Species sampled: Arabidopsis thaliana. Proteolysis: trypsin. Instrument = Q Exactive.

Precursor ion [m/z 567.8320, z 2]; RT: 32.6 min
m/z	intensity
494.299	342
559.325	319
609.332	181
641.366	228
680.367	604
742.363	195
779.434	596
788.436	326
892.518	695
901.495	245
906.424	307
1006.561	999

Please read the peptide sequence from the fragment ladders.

Precursor neutral mass is 1133.649 Da (m/z 567.8320, charge state 2+).

We read the y series from the C-terminus, starting from water plus a proton (19.018):
y? 494.299: +475.281 = residues not identified by this step
y? 609.332: +115.033 = D
y? 680.367: +71.035 = A
y? 779.434: +99.067 = V
y? 892.518: +113.084 = L/I
y? 1006.561: +114.043 = N
Subtracting the last y ion from MH+: 128.10 = K

b-ion series, N-terminus onward, starting at 1.007 (a proton):
b? 641.366: +640.359 = residues not identified by this step
b? 788.436: +147.070 = F
Last b ion to MH+ minus water: 328.21 = residues not identified by this step

Partial sequence: KNLVADF[gap 328.21]. Mass does not tell L from I, so L stands for either.

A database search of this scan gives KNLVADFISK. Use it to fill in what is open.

- ISK: calculated 328.211, observed 328.21
Total: 1133.644 Da calculated, 1133.649 Da from the precursor.

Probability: 0.99
Ions assigned:
  494.30 y4
  559.33 precursor-NH3 2+
  609.33 y5
  641.37 b6
  680.37 y6
  779.43 y7
  788.44 b7
  892.52 y8
  1006.56 y9